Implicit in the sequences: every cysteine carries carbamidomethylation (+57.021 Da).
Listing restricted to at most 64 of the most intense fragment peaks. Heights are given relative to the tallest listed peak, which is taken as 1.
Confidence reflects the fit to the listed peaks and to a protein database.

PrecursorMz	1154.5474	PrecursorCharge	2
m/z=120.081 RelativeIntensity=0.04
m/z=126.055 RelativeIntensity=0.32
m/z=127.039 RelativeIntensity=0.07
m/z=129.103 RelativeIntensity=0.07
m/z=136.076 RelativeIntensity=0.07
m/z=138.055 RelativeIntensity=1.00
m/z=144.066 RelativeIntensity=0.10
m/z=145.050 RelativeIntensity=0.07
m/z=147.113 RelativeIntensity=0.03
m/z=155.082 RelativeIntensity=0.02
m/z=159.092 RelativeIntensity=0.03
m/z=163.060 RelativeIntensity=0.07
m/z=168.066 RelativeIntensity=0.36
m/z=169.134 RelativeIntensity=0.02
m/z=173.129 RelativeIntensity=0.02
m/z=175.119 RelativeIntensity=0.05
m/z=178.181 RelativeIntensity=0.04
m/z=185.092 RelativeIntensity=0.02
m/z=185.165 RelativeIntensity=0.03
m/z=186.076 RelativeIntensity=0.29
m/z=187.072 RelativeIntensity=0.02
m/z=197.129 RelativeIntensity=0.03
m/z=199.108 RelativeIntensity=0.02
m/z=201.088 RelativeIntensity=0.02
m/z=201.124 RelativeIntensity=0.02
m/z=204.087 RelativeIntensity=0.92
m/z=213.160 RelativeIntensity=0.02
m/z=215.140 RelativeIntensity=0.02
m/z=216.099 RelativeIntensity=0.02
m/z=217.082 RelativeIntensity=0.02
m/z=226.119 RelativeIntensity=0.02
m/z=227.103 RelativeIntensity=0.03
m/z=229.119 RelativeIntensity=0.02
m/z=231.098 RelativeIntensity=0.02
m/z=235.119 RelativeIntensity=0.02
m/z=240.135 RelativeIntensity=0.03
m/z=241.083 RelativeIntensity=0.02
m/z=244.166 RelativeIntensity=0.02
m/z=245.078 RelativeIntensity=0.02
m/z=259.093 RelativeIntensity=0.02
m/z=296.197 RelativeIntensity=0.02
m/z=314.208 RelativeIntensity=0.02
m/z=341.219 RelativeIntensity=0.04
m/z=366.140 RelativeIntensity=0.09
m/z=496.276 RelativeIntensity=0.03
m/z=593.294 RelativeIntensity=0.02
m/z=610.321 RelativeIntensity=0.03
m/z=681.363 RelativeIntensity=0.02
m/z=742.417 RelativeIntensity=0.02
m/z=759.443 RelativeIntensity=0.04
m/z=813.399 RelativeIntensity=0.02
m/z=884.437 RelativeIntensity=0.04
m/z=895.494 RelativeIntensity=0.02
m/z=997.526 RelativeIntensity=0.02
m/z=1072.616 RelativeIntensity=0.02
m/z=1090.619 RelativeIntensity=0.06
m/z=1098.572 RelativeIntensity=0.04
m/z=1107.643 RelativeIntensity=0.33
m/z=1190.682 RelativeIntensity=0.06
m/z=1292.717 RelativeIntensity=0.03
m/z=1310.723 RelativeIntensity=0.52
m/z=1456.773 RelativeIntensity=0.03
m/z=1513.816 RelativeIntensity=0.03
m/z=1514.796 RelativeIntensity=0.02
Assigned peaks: 147.113 -> y1 | 496.276 -> y4 | 610.321 -> y5 | 681.363 -> y6 | 895.494 -> y8 | 213.160 -> b2 | 314.208 -> b3 | 759.443 -> b7 | 129.103 -> y1-H2O | 593.294 -> y5-NH3 | 296.197 -> b3-H2O | 742.417 -> b7-NH3 | 185.165 -> a2 | 138.055 -> HexNAc fragment | 144.066 -> HexNAc fragment | 168.066 -> HexNAc-2H2O | 186.076 -> HexNAc-H2O | 204.087 -> HexNAc | 366.140 -> HexHexNAc | 1107.643 -> Y0 | 1310.723 -> Y1 | 1456.773 -> Y1+Fuc | 1513.816 -> Y2 | 197.129 -> int(LT-H2O) | 215.140 -> int(LT) | 120.081 -> imm(F)
Best hit: VLTLANFTTK with an N-glycan of about 1200 Da, composition not settled
ID confidence: probable
Observed mass: 2307.080 Da

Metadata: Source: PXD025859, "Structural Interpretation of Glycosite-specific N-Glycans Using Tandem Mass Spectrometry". Conditions of this sample: organism: Mus musculus; material: brain; treatment: sialidase. Cleaved with trypsin. Mass spectrometer: Orbitrap Fusion Lumos. Fragmentation method: HCD.